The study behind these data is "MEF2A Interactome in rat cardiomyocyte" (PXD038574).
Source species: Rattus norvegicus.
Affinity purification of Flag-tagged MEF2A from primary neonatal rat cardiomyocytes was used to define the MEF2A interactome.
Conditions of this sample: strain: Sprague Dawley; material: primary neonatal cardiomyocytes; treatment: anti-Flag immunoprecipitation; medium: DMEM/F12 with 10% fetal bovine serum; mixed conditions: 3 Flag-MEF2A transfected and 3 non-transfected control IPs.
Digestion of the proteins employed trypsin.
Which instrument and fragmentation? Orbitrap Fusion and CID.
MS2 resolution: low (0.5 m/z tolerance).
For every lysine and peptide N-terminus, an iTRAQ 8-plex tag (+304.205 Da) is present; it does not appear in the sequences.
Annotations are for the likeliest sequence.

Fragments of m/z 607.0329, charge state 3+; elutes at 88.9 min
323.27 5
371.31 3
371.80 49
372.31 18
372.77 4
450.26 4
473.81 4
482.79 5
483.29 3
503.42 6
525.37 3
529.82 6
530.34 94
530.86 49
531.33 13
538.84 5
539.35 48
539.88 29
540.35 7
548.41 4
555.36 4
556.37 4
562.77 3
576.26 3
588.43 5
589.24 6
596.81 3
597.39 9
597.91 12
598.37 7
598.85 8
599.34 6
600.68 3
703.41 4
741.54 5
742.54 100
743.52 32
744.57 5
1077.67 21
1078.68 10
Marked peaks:
548.41: y2
323.27: y3^2
742.54: y4
371.80: y4^2
482.79: b6^2
1077.67: b7
539.35: b7^2
473.81: b6-H2O^2
530.34: y2-H2O or b7-H2O^2
743.52: y4 13C
1078.68: b7 13C
Potential peptides:
1. APQVYTIPPPK (prob. 90%)
Modifications: only the fixed ones; Molecular formula: C72[13C]14H139N19[15N]2O21; Error: -5.3 ppm; Cleavages seen: 4 of 10; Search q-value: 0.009; Order not fixed by the main ion series: A1-T6, P10-K11